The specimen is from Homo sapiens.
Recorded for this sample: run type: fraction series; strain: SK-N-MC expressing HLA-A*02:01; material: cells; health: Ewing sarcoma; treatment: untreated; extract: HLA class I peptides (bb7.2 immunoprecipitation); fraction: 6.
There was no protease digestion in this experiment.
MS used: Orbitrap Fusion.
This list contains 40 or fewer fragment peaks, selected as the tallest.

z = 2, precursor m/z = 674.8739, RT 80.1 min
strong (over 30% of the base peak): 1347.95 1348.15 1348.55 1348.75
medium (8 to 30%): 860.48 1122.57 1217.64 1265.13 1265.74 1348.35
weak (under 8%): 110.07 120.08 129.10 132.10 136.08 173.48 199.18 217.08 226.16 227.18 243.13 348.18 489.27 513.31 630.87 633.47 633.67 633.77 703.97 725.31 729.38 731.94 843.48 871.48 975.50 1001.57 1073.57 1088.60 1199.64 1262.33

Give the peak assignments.
132.10 (y1), 348.18 (y3), 860.48 (y8), 975.50 (y9), 1122.57 (y10), 227.18 (b2), 489.27 (b4), 1001.57 (b9), 1088.60 (b10), 1217.64 (b11), 243.13 (y2-18), 1199.64 (b11-18), 199.18 (a2), 1348.75 (prec), 120.08 (imm(F))

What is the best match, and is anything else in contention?
ILFDPKTSVSEL, probability 99%